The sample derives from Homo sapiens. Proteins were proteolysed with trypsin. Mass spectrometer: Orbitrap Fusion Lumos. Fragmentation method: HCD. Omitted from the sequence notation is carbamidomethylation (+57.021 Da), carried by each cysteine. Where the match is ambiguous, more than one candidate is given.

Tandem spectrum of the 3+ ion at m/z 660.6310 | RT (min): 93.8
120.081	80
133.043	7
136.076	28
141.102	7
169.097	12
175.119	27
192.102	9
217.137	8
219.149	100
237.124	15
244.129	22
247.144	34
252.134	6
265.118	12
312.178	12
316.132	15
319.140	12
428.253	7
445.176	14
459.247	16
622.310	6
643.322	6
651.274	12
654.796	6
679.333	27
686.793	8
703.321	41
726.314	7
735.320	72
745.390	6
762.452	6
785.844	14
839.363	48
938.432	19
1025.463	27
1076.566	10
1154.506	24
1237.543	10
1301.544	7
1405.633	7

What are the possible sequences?
#1 FVYTPAM(+15.99)ESVCGYFHR [0.99]

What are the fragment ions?
* 120.081 = imm. F
* 133.043 = imm. C(cam)
* 136.076 = imm. Y
* 141.102 = internal-PA-CO
* 169.097 = internal-PA
* 175.119 = y(1)
* 219.149 = a(2)
* 237.124 = internal-YT-CO
* 247.144 = b(2)
* 265.118 = internal-YT
* 312.178 = y(2)
* 316.132 = internal-PAM(+15.99)
* 445.176 = internal-PAM(+15.99)E
* 459.247 = y(3)
* 622.310 = y(4)
* 651.274 = y(10)^2
* 654.796 = y(11)-CH4SO^2
* 686.793 = y(11)^2
* 703.321 = y(12)-CH4SO^2
* 726.314 = y(12)-H2O^2
* 735.320 = y(12)^2
* 785.844 = y(13)^2
* 839.363 = y(6)
* 938.432 = y(7)
* 1025.463 = y(8)
* 1154.506 = y(9)
* 1237.543 = y(10)-CH4SO
* 1301.544 = b(11)
* 1405.633 = y(12)-CH4SO

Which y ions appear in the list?
y1, y2, y3, y4, y6, y7, y8, y9, y10, y11, y12 and y13.